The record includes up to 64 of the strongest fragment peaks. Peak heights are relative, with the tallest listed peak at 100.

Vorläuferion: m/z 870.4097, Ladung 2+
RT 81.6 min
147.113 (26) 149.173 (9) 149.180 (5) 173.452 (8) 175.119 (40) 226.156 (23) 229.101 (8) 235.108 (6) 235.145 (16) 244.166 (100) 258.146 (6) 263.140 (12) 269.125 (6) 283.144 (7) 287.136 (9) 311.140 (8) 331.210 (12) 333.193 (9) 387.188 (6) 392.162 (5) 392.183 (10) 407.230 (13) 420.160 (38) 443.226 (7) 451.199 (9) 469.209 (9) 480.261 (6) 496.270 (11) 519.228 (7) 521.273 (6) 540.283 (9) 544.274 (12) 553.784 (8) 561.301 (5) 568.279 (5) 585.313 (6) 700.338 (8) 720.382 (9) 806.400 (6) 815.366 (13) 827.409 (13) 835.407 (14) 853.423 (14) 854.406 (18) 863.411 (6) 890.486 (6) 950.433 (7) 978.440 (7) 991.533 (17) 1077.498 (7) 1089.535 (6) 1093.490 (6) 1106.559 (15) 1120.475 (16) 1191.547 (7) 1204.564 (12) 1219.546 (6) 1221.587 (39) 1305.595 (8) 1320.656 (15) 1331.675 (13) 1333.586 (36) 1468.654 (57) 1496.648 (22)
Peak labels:
147.113,y1+ +K
244.166,y2+ +P
407.230,y3+ +Y
521.273,y4+ +N
890.486,y7+ +NRV
991.533,y8+ +T
496.270,y8++
1106.559,y9+ +D
553.784,y9++
1221.587,y10+ +D
1320.656,y11+ +V
420.160,b3+ +C[Pyro-carbamidomethyl]LY
519.228,b4+ +V
1120.475,b9+
1219.546,b10+ +V
1333.586,b11+ +N
1496.648,b12+ +Y
226.156,y2-H2O+
1089.535,y9-NH3+
1204.564,y10-NH3+
229.101,a2+
392.162,a3+
1191.547,a10+
1305.595,a11+
1468.654,a12+
235.145,internal YV-CO
263.140,internal YV
Call: C[Pyro-carbamidomethyl]LYVDDTNRVNYPK
Chance of being right: 70%
Alternative assignments: none

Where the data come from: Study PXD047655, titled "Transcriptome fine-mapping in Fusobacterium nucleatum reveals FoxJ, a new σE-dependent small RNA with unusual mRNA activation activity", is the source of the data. The sample was taken from Fusobacterium nucleatum subsp. nucleatum ATCC 23726. Recorded for this sample: strain: ATCC 23726; material: cells; genome: NZ_CP028109.1. Proteolysis: trypsin. Mass spectrometer Orbitrap Fusion, fragmentation HCD.